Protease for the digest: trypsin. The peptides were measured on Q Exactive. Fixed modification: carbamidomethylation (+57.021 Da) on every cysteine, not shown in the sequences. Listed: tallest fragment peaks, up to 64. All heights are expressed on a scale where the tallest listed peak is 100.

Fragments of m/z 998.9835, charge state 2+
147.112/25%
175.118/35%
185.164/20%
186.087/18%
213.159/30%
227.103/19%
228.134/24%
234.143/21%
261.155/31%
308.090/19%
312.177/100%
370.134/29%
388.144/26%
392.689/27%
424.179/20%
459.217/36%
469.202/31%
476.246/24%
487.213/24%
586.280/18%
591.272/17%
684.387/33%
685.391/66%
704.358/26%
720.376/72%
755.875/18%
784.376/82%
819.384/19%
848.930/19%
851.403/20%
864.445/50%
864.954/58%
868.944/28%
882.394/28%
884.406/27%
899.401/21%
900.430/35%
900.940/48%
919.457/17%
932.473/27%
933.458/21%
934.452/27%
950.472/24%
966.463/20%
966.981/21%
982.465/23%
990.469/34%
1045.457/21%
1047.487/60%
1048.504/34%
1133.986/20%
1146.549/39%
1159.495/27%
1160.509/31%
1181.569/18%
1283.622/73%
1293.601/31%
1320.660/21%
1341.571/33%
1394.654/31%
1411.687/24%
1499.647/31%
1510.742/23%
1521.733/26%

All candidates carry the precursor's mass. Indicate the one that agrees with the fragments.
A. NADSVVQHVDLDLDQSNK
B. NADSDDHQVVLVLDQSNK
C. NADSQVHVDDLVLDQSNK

NADSVVQHVDLDLDQSNK (A).

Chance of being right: 99%
Fragment matches:
- 147.112: y1
- 261.155: y2
- 476.246: y4
- 591.272: y5
- 704.358: y6
- 819.384: y7
- 932.473: y8
- 1047.487: y9
- 1146.549: y10
- 1283.622: y11
- 1411.687: y12
- 1510.742: y13
- 755.875: y13++
- 848.930: y15++
- 186.087: b2
- 388.144: b4
- 487.213: b5
- 586.280: b6
- 851.403: b8
- 950.472: b9
- 1293.601: b12
- 1521.733: b14
- 459.217: y4-NH3
- 1394.654: y12-NH3
- 370.134: b4-H2O
- 469.202: b5-H2O
- 933.458: b9-NH3
- 990.469: prec-NH3++
Further peaks fit a co-eluting peptide: DERPTGPEYNPENPYHQNQGSEGTM[Oxidation]VFDPM[Oxidation]LDHR, 4+, precursor 998.18. Ions: y1 175.118, y2 312.177, y6 784.376, b8 882.394, y7 899.401, b9 1045.457, b10 1159.495